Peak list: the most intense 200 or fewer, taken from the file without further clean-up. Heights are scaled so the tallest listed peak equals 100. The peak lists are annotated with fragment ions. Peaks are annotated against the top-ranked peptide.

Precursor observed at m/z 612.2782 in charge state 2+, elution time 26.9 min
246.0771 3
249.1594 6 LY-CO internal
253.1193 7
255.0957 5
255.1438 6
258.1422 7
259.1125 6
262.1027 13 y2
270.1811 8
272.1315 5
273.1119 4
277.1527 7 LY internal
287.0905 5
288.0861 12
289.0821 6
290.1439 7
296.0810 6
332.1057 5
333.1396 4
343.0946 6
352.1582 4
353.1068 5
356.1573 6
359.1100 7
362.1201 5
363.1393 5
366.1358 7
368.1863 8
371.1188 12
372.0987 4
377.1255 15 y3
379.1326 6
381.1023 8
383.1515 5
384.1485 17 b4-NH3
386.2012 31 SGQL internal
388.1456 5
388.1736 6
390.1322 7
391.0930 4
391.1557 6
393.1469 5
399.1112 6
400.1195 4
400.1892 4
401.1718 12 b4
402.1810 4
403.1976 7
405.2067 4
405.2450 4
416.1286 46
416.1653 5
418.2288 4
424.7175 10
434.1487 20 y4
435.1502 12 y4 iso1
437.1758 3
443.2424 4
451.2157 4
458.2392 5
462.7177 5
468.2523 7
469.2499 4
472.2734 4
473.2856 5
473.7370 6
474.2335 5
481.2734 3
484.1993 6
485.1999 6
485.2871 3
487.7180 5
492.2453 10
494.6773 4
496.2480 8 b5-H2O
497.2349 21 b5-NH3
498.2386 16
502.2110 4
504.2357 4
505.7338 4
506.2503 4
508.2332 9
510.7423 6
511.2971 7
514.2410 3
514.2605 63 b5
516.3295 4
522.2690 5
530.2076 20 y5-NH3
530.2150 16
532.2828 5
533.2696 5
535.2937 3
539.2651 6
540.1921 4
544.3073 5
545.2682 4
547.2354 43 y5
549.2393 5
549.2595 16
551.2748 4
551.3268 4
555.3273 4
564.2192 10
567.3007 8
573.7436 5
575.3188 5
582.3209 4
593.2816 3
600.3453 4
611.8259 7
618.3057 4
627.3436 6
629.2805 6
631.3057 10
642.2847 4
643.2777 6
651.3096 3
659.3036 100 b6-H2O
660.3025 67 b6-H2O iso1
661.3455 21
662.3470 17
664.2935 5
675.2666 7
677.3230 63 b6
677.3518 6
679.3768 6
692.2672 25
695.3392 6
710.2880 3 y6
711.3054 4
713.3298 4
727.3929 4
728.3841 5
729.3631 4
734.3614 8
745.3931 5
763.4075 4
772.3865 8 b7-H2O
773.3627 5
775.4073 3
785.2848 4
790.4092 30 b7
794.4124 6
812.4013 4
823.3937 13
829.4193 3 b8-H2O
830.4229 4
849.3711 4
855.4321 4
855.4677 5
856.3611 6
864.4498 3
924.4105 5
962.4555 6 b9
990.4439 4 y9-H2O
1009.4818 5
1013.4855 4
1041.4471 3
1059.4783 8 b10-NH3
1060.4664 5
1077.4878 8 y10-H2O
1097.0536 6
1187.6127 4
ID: QSGQLYLGDNE
Assignment confidence: 0.99
Monoisotopic mass: 1222.5466 Da; Precursor mass error: -3.9 ppm; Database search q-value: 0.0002; Order not fixed by the main ion series: Q1-Q4, N10-E11

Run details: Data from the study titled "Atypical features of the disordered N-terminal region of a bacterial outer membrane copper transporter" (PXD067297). Sampled organism(s): Caulobacter vibrioides NA1000. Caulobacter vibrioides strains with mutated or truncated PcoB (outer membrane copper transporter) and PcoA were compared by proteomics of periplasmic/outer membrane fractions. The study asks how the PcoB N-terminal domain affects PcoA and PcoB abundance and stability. Conditions of this sample: strain: NA1000; medium: PYE. enzyme=trypsin. Data acquired on timsTOF Pro.